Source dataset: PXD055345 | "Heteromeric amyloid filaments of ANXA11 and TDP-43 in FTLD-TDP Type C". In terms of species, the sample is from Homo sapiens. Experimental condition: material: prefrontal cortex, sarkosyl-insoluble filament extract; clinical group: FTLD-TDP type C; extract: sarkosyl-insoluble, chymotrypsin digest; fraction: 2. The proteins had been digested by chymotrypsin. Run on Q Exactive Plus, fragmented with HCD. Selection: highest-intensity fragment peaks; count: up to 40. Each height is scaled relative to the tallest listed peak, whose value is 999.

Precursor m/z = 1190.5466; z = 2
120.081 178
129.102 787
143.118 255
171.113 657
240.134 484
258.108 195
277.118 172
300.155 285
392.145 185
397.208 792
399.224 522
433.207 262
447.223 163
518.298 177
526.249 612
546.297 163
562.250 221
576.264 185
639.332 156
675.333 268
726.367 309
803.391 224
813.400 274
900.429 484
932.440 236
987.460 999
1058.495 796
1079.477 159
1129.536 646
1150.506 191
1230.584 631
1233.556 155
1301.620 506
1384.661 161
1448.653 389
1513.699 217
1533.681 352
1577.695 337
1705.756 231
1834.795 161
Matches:
* VALDFEQEM[Oxidation]ATAASSSSLEKSY (confidence 99%)
Elemental formula: C101H158N24O40S
Bond coverage: 17 of 21
Precursor neutral mass: 2379.079 Da
Residues the ladder does not order: V1-A2, L3-D4, K20-Y22
Ion assignments: [(397.208, "y3"), (526.249, "y4"), (639.332, "y5"), (726.367, "y6"), (813.400, "y7"), (900.429, "y8"), (987.460, "y9"), (1058.495, "y10"), (1129.536, "y11"), (1230.584, "y12"), (1301.620, "y13"), (1448.653, "y14"), (1577.695, "y15"), (1705.756, "y16"), (1834.795, "y17"), (171.113, "b2"), (399.224, "b4"), (546.297, "b5"), (675.333, "b6"), (803.391, "b7"), (932.440, "b8"), (1079.477, "b9"), (1150.506, "b10"), (1384.661, "y14-CH4SO"), (1513.699, "y15-CH4SO"), (143.118, "a2"), (518.298, "a5"), (258.108, "int EQ"), (277.118, "int FE"), (300.155, "int ALD"), (392.145, "int DFE"), (447.223, "int ALDF"), (120.081, "immonium F")]